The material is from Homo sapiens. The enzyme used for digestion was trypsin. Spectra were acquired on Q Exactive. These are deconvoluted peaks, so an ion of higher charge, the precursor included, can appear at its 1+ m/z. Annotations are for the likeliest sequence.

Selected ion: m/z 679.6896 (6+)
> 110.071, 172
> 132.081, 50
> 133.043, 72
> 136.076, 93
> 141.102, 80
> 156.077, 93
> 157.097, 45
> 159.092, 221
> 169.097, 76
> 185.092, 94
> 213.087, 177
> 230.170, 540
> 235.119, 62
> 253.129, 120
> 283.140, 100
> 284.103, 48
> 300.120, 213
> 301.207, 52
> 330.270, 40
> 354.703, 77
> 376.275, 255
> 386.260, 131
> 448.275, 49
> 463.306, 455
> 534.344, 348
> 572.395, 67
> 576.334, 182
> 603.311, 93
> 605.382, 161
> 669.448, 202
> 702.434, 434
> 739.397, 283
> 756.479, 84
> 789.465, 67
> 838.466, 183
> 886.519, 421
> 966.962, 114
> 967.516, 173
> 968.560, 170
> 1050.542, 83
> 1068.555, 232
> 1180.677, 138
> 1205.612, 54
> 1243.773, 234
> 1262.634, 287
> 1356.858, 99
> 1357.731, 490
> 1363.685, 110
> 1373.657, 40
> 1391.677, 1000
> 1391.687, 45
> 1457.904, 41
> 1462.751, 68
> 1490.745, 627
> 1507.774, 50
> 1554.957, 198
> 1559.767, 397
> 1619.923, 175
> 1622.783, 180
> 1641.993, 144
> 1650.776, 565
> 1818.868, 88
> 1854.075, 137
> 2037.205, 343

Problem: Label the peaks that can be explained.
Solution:
110.071	immonium H
133.043	immonium C(cam)
136.076	immonium Y
141.102	int. PA-28
157.097	int. SP-28
159.092	immonium W
169.097	int. PA
185.092	int. SP
213.087	int. PD
230.170	intact tag
283.140	int. PAN
300.120	int. PDS
301.207	b1
376.275	y1
448.275	b2
463.306	y2
534.344	y3
572.395	int. TIK[TMT6plex]
576.334	b3
603.311	b8^2
605.382	y4
669.448	int. PTIK[TMT6plex]
702.434	y5
739.397	b4
789.465	y6
838.466	b5
886.519	y7
966.962	b15^2
967.516	b6
1050.542	b7-18
1068.555	b7
1205.612	b8
1243.773	y8
1262.634	b9
1356.858	y9
1363.685	a10
1373.657	b10-18
1391.677	b10
1457.904	y10
1462.751	a11
1490.745	b11
1554.957	y11
1622.783	a12
1641.993	y12
1650.776	b12
1818.868	b14
1854.075	y14

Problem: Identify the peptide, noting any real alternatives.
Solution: [TMT6plex]-AFQYVETHGEVC[Carbamidomethyl]PANWTPDSPTIK[TMT6plex]PSPAASK[TMT6plex]
Match probability: 99%

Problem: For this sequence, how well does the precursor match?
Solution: The calculated m/z is 679.6902, so the error is -0.8 ppm.

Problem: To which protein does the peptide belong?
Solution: Thioredoxin-dependent peroxide reductase, mitochondrial (PRDX3, P30048), residues 218 to 248.

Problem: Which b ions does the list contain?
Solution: b1, b2, b3, b4, b5, b6, b7, b8, b9, b10, b11, b12, b14 and b15.